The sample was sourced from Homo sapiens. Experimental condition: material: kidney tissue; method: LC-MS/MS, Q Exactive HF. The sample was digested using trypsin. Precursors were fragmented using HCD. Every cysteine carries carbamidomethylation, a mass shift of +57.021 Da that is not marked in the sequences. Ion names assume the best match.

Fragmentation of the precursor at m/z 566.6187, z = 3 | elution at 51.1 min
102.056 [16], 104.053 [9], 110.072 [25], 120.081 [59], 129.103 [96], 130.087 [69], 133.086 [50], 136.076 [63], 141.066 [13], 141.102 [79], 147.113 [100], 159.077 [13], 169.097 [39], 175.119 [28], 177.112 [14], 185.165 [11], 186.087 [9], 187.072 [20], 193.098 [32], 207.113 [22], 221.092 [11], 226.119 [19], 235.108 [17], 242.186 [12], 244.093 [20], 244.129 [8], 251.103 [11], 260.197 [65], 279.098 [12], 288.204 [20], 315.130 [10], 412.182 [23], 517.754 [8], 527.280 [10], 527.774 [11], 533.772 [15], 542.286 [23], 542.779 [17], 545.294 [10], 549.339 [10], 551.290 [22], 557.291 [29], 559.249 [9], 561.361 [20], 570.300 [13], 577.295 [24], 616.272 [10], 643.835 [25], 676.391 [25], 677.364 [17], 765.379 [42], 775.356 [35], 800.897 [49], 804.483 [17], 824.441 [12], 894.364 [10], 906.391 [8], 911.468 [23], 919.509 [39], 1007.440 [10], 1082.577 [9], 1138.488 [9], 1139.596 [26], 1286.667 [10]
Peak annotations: {"y1": 147.113, "y1-H2O": 129.103, "a2": 141.102, "y1-NH3": 130.087, "y2": 260.197, "imm Y": 136.076, "imm F": 120.081, "y15 2+": 800.897, "y14 2+": 765.379, "b2": 169.097, "y8": 919.509, "GY-CO internal": 193.098, "y10": 1139.596, "y6": 676.391, "y11 2+": 643.835, "b5": 412.182, "GGE internal": 244.093, "y5": 561.361, "GE internal": 187.072, "b3": 226.119, "y7": 804.483, "imm E": 102.056, "GE-CO internal": 159.077, "y10 2+": 570.300, "YD internal": 279.098, "y2-H2O": 242.186, "YD-CO internal": 251.103, "GY internal": 221.092, "AGGE internal": 315.130, "b7": 616.272, "b9": 894.364, "y11": 1286.667, "y9": 1082.577, "b6": 559.249, "AGG internal": 186.087, "DK internal": 244.129}
Ranked matches:
#1 PAGGEFGYDKDTSLLK (confidence 0.99)
PTMs: none; Molecular formula: C76H116N18O26; Theoretical neutral mass: 1696.8308 Da; Explained intensity: 68%; Backbone bonds with an ion: 12 of 15; Taxon: Homo sapiens; Measured neutral mass: 1696.834 Da